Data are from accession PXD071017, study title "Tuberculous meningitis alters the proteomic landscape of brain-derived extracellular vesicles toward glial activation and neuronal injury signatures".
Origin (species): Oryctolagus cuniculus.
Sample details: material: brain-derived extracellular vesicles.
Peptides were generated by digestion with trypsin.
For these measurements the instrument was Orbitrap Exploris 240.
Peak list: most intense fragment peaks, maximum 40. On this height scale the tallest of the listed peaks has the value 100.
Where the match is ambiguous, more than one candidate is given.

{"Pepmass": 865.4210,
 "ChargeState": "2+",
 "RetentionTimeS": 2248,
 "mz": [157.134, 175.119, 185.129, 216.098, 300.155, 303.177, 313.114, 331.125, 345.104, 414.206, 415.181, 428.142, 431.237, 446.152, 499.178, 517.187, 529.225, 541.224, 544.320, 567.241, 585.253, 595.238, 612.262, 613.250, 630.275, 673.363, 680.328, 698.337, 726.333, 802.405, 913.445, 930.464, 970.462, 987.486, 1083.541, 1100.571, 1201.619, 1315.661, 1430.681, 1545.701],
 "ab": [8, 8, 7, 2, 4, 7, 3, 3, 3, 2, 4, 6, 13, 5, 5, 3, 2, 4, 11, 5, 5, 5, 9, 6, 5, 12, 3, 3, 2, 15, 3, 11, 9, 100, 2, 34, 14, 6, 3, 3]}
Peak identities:
y1	175.12
y2	303.18
y3	431.24
y4	544.32
y5	673.36
y6	802.41
y7	930.46
y8	987.49
y9	1100.57
y10	1201.62
y11	1315.66
y12	1430.68
y13	1545.70
b2	185.13
b3	300.16
b4	415.18
b5	529.23
b6	630.28
y3-NH3	414.21
y7-NH3	913.45
y8-NH3	970.46
y9-NH3	1083.54
b6-H2O	612.26
b6-NH3	613.25
b7-NH3	726.33
a2	157.13
NT internal	216.10
DNT-H2O internal	313.11
DNT internal	331.13
DDN internal	345.10
DDNT internal	446.15
Best candidate: LADDNTIGQEEIQQR, probability 99%
Calculated mass: 1728.8279 Da; Precursor mass error: -0.2 ppm; Matched intensity: 89%; Backbone bonds with an ion: 13 of 14; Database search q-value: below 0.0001; Source protein: Spectrin alpha chain, non-erythrocytic 1 (SPTAN1, G1T346); Protein's organism: Oryctolagus cuniculus